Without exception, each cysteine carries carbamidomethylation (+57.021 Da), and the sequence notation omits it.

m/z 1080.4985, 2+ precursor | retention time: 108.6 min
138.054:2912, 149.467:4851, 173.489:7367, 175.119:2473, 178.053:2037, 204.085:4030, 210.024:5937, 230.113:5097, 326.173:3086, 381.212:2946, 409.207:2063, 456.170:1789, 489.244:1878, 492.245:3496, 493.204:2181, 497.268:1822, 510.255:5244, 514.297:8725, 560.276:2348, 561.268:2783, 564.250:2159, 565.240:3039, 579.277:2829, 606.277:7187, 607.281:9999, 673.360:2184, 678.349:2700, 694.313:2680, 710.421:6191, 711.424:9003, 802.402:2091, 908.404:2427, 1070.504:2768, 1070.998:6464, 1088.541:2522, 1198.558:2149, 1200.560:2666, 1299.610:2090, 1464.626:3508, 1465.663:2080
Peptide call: [-17.0265]-QPTVTSVCSESAQELAEGQR - fairly high, 90%
PTMs: cyclisation to pyroglutamate on the N-terminus; Calculated monoisotopic mass: 2158.9801 Da; Error: +1.1 ppm; Bond coverage: 9 of 19; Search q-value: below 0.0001
Annotation: [(175.119, "y1+"), (381.212, "a4+"), (409.207, "b4+"), (489.244, "y4+"), (492.245, "b5-H2O+"), (510.255, "b5+"), (560.276, "y5+"), (579.277, "b6-H2O+"), (673.360, "y6+"), (678.349, "b7-H2O+"), (802.402, "y7+"), (1088.541, "y10+"), (1200.560, "y11-NH3+"), (1464.626, "y13+")]

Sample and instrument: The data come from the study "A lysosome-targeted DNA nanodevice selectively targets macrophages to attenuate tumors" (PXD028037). Organism of origin: Mus musculus. Proteins were proteolysed with trypsin. Fragmentation was carried out by HCD, with Orbitrap Fusion Lumos as the instrument.